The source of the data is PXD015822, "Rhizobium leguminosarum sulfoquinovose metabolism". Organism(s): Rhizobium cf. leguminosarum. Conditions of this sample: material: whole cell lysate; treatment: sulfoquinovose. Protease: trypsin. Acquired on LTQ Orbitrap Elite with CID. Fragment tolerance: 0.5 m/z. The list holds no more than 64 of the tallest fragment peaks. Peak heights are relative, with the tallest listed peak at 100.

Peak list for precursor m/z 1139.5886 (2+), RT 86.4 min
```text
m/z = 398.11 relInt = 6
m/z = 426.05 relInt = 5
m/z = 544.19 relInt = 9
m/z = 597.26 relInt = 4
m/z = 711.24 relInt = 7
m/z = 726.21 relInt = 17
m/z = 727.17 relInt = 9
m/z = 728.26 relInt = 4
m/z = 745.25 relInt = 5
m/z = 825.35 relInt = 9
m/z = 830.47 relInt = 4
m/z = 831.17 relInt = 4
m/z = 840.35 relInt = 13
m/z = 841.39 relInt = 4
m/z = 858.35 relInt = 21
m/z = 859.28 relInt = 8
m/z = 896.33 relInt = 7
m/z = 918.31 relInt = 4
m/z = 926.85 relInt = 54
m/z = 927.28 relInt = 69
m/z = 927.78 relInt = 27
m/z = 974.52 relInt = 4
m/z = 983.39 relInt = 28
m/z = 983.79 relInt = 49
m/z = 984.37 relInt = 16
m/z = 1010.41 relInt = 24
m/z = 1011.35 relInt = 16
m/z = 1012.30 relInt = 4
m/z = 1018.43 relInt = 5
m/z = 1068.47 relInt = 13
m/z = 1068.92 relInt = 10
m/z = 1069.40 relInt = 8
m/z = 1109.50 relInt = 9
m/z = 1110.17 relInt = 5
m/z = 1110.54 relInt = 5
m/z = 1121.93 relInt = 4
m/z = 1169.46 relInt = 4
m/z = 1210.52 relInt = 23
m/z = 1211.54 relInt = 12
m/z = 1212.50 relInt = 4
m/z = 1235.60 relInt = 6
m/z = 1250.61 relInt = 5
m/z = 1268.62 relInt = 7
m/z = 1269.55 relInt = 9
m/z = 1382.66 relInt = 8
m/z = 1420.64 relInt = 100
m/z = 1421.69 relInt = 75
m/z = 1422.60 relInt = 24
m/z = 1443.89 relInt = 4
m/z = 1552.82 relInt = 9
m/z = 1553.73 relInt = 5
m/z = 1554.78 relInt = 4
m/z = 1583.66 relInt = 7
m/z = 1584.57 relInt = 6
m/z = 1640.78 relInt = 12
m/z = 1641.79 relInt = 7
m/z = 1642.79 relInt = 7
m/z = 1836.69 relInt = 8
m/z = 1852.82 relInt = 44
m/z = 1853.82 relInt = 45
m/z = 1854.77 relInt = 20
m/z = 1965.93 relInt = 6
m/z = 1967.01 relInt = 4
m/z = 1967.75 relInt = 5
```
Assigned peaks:
y(8) 726.21
y(9) 825.35
y(10) 896.33
y(11) 1010.41
y(12) 1109.50
y(13) 1210.52
y(15) 1420.64
y(16) 1583.66
y(17) 1640.78
y(19) 1852.82
y(19) 2+ 927.28
y(20) 1965.93
y(20) 2+ 983.79
y(22) 2+ 1068.92
b(5) 426.05
b(9) 858.35
b(11) 1068.47
b(12) 1169.46
b(13) 1268.62
b(14) 1382.66
b(16) 1552.82
y(20)-H2O 2+ 974.52
b(9)-H2O 840.35
b(13)-H2O 1250.61
a(5) 398.11
a(9) 830.47
y(8) 13C 727.17
b(9)-H2O 13C 841.39
b(9) 13C 859.28
y(11) 13C 1011.35
y(13) 13C 1211.54
y(15) 13C 1421.69
b(16) 13C 1553.73
y(16) 13C 1584.57
y(17) 13C 1641.79
y(19) 13C 1853.82
y(20) 13C 1967.01
Putative peptide: AAGILPDGYPITVNAVSGYTGGGK (high)
Mods: none
Chemical formula: C102H160N26O33
Explained intensity: 70%
Backbone bonds with an ion: 12 of 23
Protein: N-acetyl-gamma-glutamyl-phosphate reductase (argC, A0A8G2IYS2)
Position in protein: 131-154
Neutral mass: 2277.163 Da
Residues whose order the peaks leave open: G3-I4, P6-D7, P10-I11, S17-K24